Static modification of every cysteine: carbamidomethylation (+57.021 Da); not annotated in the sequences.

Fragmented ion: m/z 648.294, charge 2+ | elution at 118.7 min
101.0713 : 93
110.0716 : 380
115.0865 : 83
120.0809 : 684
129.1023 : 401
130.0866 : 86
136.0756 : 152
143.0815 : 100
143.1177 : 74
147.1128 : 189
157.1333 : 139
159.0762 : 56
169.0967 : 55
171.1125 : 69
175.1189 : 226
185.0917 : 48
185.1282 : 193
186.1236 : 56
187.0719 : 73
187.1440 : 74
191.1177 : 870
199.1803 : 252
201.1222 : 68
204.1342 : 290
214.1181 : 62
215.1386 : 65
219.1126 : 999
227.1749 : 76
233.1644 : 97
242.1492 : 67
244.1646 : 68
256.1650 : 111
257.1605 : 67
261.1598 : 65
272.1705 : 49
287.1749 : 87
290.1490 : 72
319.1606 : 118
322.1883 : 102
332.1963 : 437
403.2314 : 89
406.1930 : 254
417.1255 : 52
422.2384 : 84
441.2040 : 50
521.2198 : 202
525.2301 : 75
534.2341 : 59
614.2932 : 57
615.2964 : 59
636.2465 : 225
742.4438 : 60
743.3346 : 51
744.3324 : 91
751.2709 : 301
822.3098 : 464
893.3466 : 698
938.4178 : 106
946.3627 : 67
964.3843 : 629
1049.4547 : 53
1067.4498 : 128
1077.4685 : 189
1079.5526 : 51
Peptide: AFLAAADDDSDGK
Certainty: 99%
Formula: C54H82N14O23; Matched intensity: 72%; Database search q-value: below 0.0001; Protein's organism: Danio rerio; Measured neutral mass: 1294.573 Da; Order not shown by the fragments: A1-F2
Identified fragments: 115.0865 [internal AA-CO] | 120.0809 [immonium F] | 129.1023 [y1-H2O] | 130.0866 [y1-NH3] | 143.0815 [internal AA] | 147.1128 [y1] | 157.1333 [internal LA-CO] | 159.0762 [internal AD-CO] | 185.1282 [internal LA] | 186.1236 [y2-H2O] | 187.0719 [internal AD] | 191.1177 [a2] | 204.1342 [y2] | 214.1181 [internal AAA] | 219.1126 [b2] | 233.1644 [internal FL-CO] | 256.1650 [internal LAA] | 261.1598 [internal FL] | 319.1606 [y3] | 332.1963 [b3] | 403.2314 [b4] | 406.1930 [y4] | 417.1255 [internal ADDD] | 521.2198 [y5] | 636.2465 [y6] | 751.2709 [y7] | 822.3098 [y8] | 893.3466 [y9] | 964.3843 [y10] | 1077.4685 [y11]

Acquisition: Organism: Danio rerio. Conditions of this sample: material: whole brain homogenate. Enzyme: trypsin. Instrument of acquisition: Q Exactive.